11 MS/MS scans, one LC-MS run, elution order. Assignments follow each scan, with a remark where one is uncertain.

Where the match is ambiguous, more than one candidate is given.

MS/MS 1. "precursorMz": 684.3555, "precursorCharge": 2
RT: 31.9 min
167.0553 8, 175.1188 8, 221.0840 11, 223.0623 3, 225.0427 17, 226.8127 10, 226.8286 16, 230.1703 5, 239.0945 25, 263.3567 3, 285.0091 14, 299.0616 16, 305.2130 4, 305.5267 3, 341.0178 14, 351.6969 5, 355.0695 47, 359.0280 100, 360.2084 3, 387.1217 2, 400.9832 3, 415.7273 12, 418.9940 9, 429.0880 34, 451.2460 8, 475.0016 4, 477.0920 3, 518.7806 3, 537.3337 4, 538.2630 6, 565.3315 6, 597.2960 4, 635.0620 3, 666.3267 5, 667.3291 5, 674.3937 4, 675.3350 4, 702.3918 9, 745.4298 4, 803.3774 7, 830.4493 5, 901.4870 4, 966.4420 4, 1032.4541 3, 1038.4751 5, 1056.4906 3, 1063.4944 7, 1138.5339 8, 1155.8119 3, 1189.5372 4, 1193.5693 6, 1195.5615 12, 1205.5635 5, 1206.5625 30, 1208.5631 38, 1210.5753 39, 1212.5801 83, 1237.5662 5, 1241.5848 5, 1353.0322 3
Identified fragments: 175.1188 [y1 +R]; 538.2630 [y4 +AYE]; 666.3267 [y5 +Q]; 803.3774 [y6 +H]; 966.4420 [y7 +Y]; 565.3315 [b2 +[TMTpro]-PY]; 702.3918 [b3 +H]; 830.4493 [b4 +Q]; 415.7273 [b4^2]; 901.4870 [b5 +A]; 451.2460 [b5^2]; 597.2960 [b7^2 +YE]; 537.3337 [a2]; 674.3937 [a3]; 305.2130 [whole tag]
Matches:
1. [TMTpro]-PYHQAYER - high, 85%
2. other - very low, 15%
Backbone bonds with an ion: 6 of 7 | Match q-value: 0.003 | Observed mass: 1366.696 Da | Order not fixed by the main ion series: Y6-E7

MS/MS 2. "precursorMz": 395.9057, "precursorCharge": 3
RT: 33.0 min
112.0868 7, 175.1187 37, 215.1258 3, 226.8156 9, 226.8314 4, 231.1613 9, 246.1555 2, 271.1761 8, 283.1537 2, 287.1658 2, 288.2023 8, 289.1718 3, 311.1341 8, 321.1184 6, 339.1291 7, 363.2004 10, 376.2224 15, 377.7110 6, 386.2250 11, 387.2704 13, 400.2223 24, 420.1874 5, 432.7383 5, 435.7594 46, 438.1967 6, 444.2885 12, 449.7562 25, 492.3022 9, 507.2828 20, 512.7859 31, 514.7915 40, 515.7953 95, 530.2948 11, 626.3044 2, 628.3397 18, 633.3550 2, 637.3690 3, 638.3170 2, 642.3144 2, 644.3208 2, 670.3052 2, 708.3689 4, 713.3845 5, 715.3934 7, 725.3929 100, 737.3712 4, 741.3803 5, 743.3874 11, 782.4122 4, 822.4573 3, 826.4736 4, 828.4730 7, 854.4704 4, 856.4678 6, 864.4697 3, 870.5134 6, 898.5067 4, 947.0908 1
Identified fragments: 175.1187 [y1 +R]; 288.2023 [y2 +I]; 387.2704 [y3 +V]; 628.3397 [y6 +D[Dehydrated]GS]; 725.3929 [y7 +P]; 363.2004 [y7^2]; 231.1613 [b1^2 +[TMTpro]-R]; 400.2223 [b5^2]; 898.5067 [b6 +V]; 449.7562 [b6^2]; 271.1761 [y2-NH3]; 708.3689 [y7-NH3]; 637.3690 [b3-H2O]; 782.4122 [b5-NH3]; 870.5134 [a6]; 339.1291 [int PD[Dehydrated]GS]; 438.1967 [int PD[Dehydrated]GSV]; 112.0868 [Imm-R-NH3]
Matches:
1. [TMTpro]-RPD[Dehydrated]GSVIR - low, 50%
2. [TMTpro]-RPDGS[Dehydrated]VIR - low, 40%
Same sequence; the site is what is uncertain.
Observed mass: 1184.695 Da

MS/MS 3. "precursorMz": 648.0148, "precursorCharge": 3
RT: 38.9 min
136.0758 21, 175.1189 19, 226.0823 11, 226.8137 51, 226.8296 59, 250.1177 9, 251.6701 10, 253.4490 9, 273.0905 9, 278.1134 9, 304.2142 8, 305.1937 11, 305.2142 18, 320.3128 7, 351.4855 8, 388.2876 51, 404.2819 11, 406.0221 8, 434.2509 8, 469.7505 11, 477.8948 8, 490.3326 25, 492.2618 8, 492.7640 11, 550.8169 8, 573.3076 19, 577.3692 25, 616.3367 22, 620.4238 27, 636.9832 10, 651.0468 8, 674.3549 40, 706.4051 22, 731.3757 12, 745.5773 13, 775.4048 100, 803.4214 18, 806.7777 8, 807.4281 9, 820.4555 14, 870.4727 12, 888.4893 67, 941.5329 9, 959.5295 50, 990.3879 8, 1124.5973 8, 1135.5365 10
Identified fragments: 175.1189 [y1 +R]; 573.3076 [y5]; 674.3549 [y6 +T]; 775.4048 [y7 +T]; 888.4893 [y8 +L]; 959.5295 [y9 +A]; 490.3326 [b2 +K[TMTpro]G]; 577.3692 [b3 +S]; 706.4051 [b4 +E]; 820.4555 [b5 +N]; 492.2618 [b6^2 +Y]; 870.4727 [y8-H2O]; 941.5329 [y9-H2O]; 803.4214 [b5-NH3]; 250.1177 [int NY-CO]; 278.1134 [int NY]; 136.0758 [Imm-Y]; 305.2142 [whole tag]
Matches:
1. K[TMTpro]GSENYALTTNQGVR - high, 95%
Backbone bonds with an ion: 10 of 14 | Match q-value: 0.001 | Observed mass: 1941.023 Da | Order not fixed by the main ion series: K1-G2, N11-V14

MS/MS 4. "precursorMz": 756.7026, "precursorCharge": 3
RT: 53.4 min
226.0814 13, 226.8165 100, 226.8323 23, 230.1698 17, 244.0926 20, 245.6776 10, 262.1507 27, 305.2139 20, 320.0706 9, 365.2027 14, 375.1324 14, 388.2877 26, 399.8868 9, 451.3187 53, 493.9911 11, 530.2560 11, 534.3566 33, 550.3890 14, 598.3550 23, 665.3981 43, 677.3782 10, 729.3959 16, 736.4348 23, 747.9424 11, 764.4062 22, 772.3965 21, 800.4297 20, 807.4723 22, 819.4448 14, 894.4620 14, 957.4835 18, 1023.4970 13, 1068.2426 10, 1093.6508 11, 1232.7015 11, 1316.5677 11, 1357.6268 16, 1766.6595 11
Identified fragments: 451.3187 [y1 +K[TMTpro]]; 598.3550 [y2 +M[Oxidation]]; 729.3959 [y3 +M]; 365.2027 [y3^2]; 800.4297 [y4 +A]; 244.0926 [b2 +NE]; 375.1324 [b3 +M]; 894.4620 [b5 +SK[TMTpro]]; 1023.4970 [b6 +E]; 534.3566 [y2-CH4SO]; 665.3981 [y3-CH4SO]; 736.4348 [y4-CH4SO]; 807.4723 [y5-CH4SO]; 226.0814 [b2-H2O]; 677.3782 [int K[TMTpro]ED]; 764.4062 [int SK[TMTpro]ED]; 305.2139 [whole tag]
Matches:
1. NEMSK[TMTpro]EDMQAAMM[Oxidation]K[TMTpro] - very high, 98%
Backbone bonds with an ion: 8 of 13 | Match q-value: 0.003 | Source protein: Peptidyl-prolyl cis-trans isomerase (fkpA, Q6MK44) | Observed mass: 2267.086 Da | Order not fixed by the main ion series: N1-E2, S4-K5, D7-A10

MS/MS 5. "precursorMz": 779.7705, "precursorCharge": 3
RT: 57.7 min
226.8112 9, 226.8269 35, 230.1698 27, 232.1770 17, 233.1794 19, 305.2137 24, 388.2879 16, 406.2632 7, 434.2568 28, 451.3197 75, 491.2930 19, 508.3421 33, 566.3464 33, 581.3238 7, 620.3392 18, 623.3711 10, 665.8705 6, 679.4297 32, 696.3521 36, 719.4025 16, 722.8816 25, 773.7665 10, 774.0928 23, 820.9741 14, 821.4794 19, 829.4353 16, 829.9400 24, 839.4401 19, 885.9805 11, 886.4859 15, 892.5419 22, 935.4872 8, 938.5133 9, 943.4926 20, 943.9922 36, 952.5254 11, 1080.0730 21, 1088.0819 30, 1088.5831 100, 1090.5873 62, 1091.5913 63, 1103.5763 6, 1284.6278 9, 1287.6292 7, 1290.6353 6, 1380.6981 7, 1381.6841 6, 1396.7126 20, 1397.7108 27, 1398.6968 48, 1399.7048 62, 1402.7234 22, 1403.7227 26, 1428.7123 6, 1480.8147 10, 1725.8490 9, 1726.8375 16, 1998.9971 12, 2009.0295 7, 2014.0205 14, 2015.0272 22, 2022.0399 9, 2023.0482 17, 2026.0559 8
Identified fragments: 451.3197 [y1 +K[TMTpro]]; 566.3464 [y2 +D]; 679.4297 [y3 +I]; 892.5419 [y5 +NV]; 820.9741 [y9^2]; 434.2568 [b1 +[TMTpro]-E]; 581.3238 [b2 +F]; 696.3521 [b3 +D]; 722.8816 [b7^2]; 829.4353 [b9^2 +NV]; 885.9805 [b10^2 +I]; 943.4926 [b11^2 +D]; 406.2632 [a1]; 773.7665 [precursor-NH3^3]; 305.2137 [whole tag]; 821.4794 [y9^2 13C]; 829.9400 [b9^2 13C]; 886.4859 [b10^2 13C]; 943.9922 [b11^2 13C]
Matches:
1. [TMTpro]-EFDSNK[TMTpro]DNVIDK[TMTpro] picked at isotope +1 - very high, 99%
Backbone bonds with an ion: 7 of 11 | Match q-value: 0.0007 | Source protein: EF-hand domain-containing protein (Bd2723, Q6MJP7) | Observed mass: 2336.290 Da (M+1 peak) | Order not fixed by the main ion series: S4-D7, N8-V9

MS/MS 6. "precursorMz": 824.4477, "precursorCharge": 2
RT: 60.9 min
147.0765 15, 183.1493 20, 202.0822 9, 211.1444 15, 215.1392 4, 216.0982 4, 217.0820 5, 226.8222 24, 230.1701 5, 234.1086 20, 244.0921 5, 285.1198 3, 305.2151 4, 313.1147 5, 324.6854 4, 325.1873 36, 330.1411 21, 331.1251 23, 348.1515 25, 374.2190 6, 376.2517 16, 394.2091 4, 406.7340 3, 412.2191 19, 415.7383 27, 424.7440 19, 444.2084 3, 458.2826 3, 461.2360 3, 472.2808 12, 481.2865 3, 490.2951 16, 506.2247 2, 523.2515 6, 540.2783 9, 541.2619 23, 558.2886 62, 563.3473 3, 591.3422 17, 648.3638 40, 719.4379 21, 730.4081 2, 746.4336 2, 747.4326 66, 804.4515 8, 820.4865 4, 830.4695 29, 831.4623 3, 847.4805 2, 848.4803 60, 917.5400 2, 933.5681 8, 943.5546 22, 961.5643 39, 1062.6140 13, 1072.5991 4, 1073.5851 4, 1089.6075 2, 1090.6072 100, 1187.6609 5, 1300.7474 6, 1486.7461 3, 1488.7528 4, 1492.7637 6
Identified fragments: 147.0765 [y1 +Q]; 234.1086 [y2 +S]; 348.1515 [y3 +N]; 461.2360 [y4 +I]; 558.2886 [y5 +P]; 376.2517 [b1 +[TMTpro]-A]; 490.2951 [b2 +N]; 591.3422 [b3 +T]; 648.3638 [b4 +G]; 747.4326 [b5 +V]; 848.4803 [b6 +T]; 961.5643 [b7 +L]; 1090.6072 [b8 +E]; 1187.6609 [b9 +P]; 1300.7474 [b10 +I]; 216.0982 [y2-H2O]; 217.0820 [y2-NH3]; 330.1411 [y3-H2O]; 331.1251 [y3-NH3]; 444.2084 [y4-NH3]; 540.2783 [y5-H2O]; 541.2619 [y5-NH3]; 472.2808 [b2-H2O]; 730.4081 [b5-NH3]; 830.4695 [b6-H2O]; 943.5546 [b7-H2O]; 1072.5991 [b8-H2O]; 1073.5851 [b8-NH3]; 563.3473 [a3]; 719.4379 [a5]; 820.4865 [a6]; 933.5681 [a7]; 1062.6140 [a8]; 183.1493 [int PI-CO]; 202.0822 [int NS]; 211.1444 [int PI]; 215.1392 [int TL]; 325.1873 [int PIN]; 412.2191 [int PINS]; 305.2151 [whole tag]
Matches:
1. [TMTpro]-ANTGVTLEPINSQ - very high, 99%
Backbone bonds with an ion: 12 of 12 | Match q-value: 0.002 | Observed mass: 1646.881 Da | Order not fixed by the main ion series: none

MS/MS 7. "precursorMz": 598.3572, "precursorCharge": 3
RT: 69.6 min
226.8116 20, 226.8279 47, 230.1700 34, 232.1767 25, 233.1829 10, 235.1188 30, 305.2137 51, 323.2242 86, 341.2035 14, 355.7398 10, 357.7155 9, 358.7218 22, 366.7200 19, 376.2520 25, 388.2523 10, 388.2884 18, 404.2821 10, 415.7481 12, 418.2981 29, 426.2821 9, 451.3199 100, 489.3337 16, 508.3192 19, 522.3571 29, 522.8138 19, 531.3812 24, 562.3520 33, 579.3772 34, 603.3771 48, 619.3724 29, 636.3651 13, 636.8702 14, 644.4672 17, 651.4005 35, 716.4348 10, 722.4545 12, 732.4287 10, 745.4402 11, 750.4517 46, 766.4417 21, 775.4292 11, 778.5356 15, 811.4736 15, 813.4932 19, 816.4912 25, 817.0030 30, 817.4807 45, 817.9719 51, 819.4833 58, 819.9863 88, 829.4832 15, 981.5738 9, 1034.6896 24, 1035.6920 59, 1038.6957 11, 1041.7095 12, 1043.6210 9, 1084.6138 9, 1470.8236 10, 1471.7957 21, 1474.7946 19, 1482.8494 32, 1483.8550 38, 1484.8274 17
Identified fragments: 451.3199 [y1 +K[TMTpro]]; 579.3772 [y2 +Q]; 716.4348 [y3 +H]; 358.7218 [y3^2]; 829.4832 [y4 +P[Oxidation]]; 1043.6210 [y6 +LT]; 376.2520 [b1 +[TMTpro]-A]; 489.3337 [b2 +L]; 603.3771 [b3 +N]; 750.4517 [b4 +F]; 562.3520 [y2-NH3]; 811.4736 [y4-H2O]; 732.4287 [b4-H2O]; 722.4545 [a4]; 305.2137 [whole tag]
Matches:
1. [TMTpro]-ALNFLTP[Oxidation]HQK[TMTpro] - low, 45%
2. [TMTpro]-ALNFLTPH[Oxidation]QK[TMTpro] - very low, 25%
3. other - very low, 30%
Same sequence; the site is what is uncertain.
Observed mass: 1792.050 Da

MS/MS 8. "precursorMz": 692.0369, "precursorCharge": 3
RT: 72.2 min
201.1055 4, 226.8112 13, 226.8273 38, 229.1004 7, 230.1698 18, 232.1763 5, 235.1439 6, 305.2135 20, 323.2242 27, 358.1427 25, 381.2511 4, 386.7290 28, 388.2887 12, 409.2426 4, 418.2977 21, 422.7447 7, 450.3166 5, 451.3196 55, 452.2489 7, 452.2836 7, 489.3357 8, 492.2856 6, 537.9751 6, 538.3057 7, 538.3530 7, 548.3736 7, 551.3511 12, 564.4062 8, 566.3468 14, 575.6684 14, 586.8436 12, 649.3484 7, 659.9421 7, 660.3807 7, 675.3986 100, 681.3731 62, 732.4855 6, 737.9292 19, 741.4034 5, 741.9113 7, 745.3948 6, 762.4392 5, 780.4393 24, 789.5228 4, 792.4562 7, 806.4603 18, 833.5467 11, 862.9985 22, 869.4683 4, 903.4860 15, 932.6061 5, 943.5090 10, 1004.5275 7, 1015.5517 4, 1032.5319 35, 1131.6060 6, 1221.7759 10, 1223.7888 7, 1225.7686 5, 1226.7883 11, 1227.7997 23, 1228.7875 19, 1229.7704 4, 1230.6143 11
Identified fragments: 451.3196 [y1 +K[TMTpro]]; 566.3468 [y2 +D]; 681.3731 [y3 +N[Deamidated]]; 780.4393 [y4 +V]; 943.5090 [y5 +Y]; 418.2977 [b1 +[TMTpro]-L]; 489.3357 [b2 +A]; 675.3986 [b4 +GE]; 903.4860 [b6 +PM]; 1032.5319 [b7 +E]; 1131.6060 [b8 +V]; 358.1427 [int EPM]; 305.2135 [whole tag]
Matches:
1. [TMTpro]-LAGEPMEVYVN[Deamidated]DK[TMTpro] - very high, 99%
Backbone bonds with an ion: 10 of 12 | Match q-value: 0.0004 | Source protein: Flagellar motor switch protein FliN (fliN, Q6MI47) | Observed mass: 2073.089 Da | Order not fixed by the main ion series: G3-E4, P5-M6

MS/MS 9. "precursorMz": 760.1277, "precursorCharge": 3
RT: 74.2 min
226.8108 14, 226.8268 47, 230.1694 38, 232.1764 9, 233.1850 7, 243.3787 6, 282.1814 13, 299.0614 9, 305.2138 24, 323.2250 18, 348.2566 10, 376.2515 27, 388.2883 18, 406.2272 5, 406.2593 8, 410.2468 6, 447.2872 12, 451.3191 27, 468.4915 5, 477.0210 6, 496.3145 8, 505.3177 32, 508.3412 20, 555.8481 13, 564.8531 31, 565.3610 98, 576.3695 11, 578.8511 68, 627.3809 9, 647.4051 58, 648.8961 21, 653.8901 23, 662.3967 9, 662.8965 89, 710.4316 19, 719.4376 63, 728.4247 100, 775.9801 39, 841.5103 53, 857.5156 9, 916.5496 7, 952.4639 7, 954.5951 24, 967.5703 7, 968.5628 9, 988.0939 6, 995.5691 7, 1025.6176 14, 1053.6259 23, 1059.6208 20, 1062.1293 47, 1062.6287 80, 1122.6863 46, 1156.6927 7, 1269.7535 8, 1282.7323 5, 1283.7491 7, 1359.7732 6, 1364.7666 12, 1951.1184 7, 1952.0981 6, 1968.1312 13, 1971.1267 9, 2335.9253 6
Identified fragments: nothing assigned
Matches: no reliable match
Observed mass: 2277.361 Da

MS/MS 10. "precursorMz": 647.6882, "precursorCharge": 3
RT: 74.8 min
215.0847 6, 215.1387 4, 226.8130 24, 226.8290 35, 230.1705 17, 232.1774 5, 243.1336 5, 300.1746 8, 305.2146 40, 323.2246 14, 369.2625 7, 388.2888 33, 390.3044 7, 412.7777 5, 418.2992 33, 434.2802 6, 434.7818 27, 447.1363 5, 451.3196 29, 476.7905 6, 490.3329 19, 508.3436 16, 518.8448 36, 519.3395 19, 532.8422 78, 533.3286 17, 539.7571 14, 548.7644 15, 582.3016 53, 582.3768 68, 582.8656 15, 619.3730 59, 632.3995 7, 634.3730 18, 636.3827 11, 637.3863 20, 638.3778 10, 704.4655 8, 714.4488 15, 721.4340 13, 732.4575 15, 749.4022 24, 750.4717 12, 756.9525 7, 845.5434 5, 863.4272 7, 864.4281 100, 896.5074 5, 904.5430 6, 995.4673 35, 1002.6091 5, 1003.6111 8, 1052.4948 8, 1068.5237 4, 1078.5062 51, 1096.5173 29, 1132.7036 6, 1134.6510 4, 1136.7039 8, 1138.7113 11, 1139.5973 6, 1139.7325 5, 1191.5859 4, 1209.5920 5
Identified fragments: 451.3196 [y1 +K[TMTpro]]; 508.3436 [y2 +G]; 619.3730 [y3 +E[Dehydrated]]; 732.4575 [y4 +I]; 845.5434 [y5 +I]; 418.2992 [b1 +[TMTpro]-L]; 519.3395 [b2 +T]; 634.3730 [b3 +D]; 749.4022 [b4 +D]; 864.4281 [b5 +D]; 995.4673 [b6 +M]; 1096.5173 [b7 +T]; 1209.5920 [b8 +I]; 490.3329 [y2-H2O]; 714.4488 [y4-H2O]; 1078.5062 [b7-H2O]; 1191.5859 [b8-H2O]; 390.3044 [a1]; 1068.5237 [a7]; 447.1363 [int TDDD]; 305.2146 [whole tag]
Matches:
1. [TMTpro]-LTDDDMTIIE[Dehydrated]GK[TMTpro] - moderate, 75%
2. [TMTpro]-LTDDDMT[Dehydrated]IIEGK[TMTpro] - very low, 5%
3. other - very low, 20%
Same sequence; the site is what is uncertain.
Observed mass: 1940.043 Da

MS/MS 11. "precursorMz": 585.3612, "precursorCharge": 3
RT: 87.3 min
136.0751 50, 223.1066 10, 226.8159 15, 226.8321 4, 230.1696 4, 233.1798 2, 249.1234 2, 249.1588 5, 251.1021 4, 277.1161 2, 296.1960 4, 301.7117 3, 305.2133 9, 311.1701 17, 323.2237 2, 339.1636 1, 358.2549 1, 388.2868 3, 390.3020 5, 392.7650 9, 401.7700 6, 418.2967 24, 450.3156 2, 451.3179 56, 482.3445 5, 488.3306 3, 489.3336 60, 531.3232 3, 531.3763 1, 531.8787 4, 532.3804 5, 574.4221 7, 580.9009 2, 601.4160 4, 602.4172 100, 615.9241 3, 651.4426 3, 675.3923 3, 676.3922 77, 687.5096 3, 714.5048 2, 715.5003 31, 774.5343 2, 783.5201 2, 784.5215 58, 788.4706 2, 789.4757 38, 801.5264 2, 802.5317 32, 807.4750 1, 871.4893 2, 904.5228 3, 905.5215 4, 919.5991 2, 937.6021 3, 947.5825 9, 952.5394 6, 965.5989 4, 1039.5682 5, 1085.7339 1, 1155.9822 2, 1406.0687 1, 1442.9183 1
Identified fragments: 451.3179 [y1 +K[TMTpro]]; 676.3922 [y4 +D[Dehydrated]GA]; 789.4757 [y5 +I]; 952.5394 [y6 +Y]; 1039.5682 [y7 +S]; 418.2967 [b1 +[TMTpro]-I]; 489.3336 [b2 +A]; 602.4172 [b3 +L]; 715.5003 [b4 +I]; 802.5317 [b5 +S]; 965.5989 [b6 +Y]; 784.5215 [b5-H2O]; 947.5825 [b6-H2O]; 390.3020 [a1]; 574.4221 [a3]; 687.5096 [a4]; 774.5343 [a5]; 937.6021 [a6]; 223.1066 [int SY-CO]; 251.1021 [int SY]; 339.1636 [int ID[Dehydrated]GA]; 136.0751 [Imm-Y]; 305.2133 [whole tag]
Matches:
1. [TMTpro]-IALISYID[Dehydrated]GAK[TMTpro] - high, 85%
2. other - very low, 15%
Backbone bonds with an ion: 8 of 10 | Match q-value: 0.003 | Source protein: Large ribosomal subunit protein uL2 (rplB, Q6MJ17) | Observed mass: 1753.062 Da | Order not fixed by the main ion series: D8-A10

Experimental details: The proteins had been digested by trypsin. Which instrument? Orbitrap Fusion Lumos.